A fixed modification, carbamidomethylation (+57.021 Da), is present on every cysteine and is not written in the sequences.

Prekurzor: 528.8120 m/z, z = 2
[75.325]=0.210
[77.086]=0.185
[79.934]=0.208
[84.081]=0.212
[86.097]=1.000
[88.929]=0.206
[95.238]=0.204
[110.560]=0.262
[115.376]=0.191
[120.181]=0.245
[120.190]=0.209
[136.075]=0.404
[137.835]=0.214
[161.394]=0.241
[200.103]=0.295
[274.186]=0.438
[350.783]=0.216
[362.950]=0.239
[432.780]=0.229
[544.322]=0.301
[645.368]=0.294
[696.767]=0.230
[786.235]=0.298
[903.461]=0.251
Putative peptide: GAALVTAVAQR
Match probability: 90%
Modifications: none; Formula: C45H81N15O14; Error: +0.7 ppm; Explained intensity: 28%; Bond coverage: 3 of 10; From protein: hexokinase (HKDC1, A0A671YNT2); Organism: Sparus aurata
Labelled peaks: 86.097 immonium L/I; 200.103 b(3); 544.322 y(5); 645.368 y(6)

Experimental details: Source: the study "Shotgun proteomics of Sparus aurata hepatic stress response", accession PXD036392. Organism(s): Sparus aurata. Conditions of this sample: material: liver; trial: hypoxia; time: 48 h. Protease for the digest: trypsin. The mass spectrometer used for acquisition was Q Exactive.